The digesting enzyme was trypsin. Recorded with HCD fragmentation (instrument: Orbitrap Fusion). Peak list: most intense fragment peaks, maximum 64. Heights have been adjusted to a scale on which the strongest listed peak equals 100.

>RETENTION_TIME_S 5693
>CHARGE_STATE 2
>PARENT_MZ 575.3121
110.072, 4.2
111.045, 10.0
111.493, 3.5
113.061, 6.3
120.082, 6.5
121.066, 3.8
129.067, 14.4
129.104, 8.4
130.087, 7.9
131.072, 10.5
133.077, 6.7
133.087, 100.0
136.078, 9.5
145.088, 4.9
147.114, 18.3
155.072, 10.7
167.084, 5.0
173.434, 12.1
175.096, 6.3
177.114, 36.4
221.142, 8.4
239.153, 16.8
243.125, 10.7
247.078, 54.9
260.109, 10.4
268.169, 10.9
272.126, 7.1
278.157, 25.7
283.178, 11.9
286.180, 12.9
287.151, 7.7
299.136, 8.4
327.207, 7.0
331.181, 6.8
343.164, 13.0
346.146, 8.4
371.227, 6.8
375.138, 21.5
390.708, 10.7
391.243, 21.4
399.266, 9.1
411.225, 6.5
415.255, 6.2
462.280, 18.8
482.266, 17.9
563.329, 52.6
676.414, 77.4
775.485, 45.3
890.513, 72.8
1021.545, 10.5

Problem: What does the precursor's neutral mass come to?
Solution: The expression (m/z − 1.00728) × 2 evaluates to 1148.610 Da.

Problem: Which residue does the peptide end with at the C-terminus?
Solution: Residue: lysine (K).

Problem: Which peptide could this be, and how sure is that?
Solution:
1) GAMDVITAIMK - near certain, 99%

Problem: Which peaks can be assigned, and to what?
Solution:
129.07	b2
129.10	y1-H2O
130.09	y1-NH3
147.11	y1
247.08	int MD
260.11	b3
268.17	int ITA-H2O
278.16	y2
286.18	int ITA
346.15	int MDV
375.14	b4
391.24	y3
399.27	int ITAI
462.28	y4
563.33	y5
676.41	y6
775.49	y7
890.51	y8
1021.55	y9